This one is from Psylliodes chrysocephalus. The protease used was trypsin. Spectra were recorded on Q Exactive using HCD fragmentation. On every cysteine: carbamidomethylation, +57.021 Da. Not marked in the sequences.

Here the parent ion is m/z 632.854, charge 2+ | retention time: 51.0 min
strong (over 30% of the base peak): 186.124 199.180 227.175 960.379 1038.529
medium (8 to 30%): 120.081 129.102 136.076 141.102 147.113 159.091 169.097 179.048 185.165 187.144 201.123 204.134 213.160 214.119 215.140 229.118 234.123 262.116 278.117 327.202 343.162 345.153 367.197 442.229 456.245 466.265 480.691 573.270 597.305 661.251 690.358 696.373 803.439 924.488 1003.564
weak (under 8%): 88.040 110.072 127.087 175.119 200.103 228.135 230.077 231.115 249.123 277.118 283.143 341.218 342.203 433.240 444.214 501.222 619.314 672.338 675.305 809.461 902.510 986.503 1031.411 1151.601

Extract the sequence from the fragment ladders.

The precursor is at m/z 632.854, its charge is 2+, and its neutral mass is 1263.693 Da.

y series from the C-terminal end, starting value H2O + H+ (19.018):
y1 147.113: +128.095 = K
y2 204.134: +57.021 = G
y3 367.197: +163.063 = Y
y4 466.265: +99.068 = V
y5 597.305: +131.040 = M
y6 696.373: +99.068 = V
y7 809.461: +113.088 = L/I
y8 924.488: +115.027 = D
y9 1038.529: +114.041 = N
y10 1151.601: +113.072 = L/I
Beyond the last y ion, up to the whole peptide (MH+): 113.10 = L/I

Starting from a proton (1.007), the b series reads from the N-terminus:
b2 227.175: +226.168 = a gap consistent with L/I + L/I
b3 341.218: +114.043 = N
b4 456.245: +115.027 = D

The spectrum is assigned to IINDIVMVYGK, calculated mass 1263.690 Da. Telling L from I takes more than these masses.

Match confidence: 99%
Peaks accounted for: 88.040 is immonium D; 129.102 is y(1)-18; 136.076 is immonium Y; 147.113 is y(1); 186.124 is y(2)-18; 199.180 is a(2); 204.134 is y(2); 227.175 is b(2); 341.218 is b(3); 343.162 is IND internal; 367.197 is y(3); 442.229 is NDIV internal; 456.245 is b(4); 466.265 is y(4); 597.305 is y(5); 696.373 is y(6); 809.461 is y(7); 924.488 is y(8); 1038.529 is y(9); 1151.601 is y(10)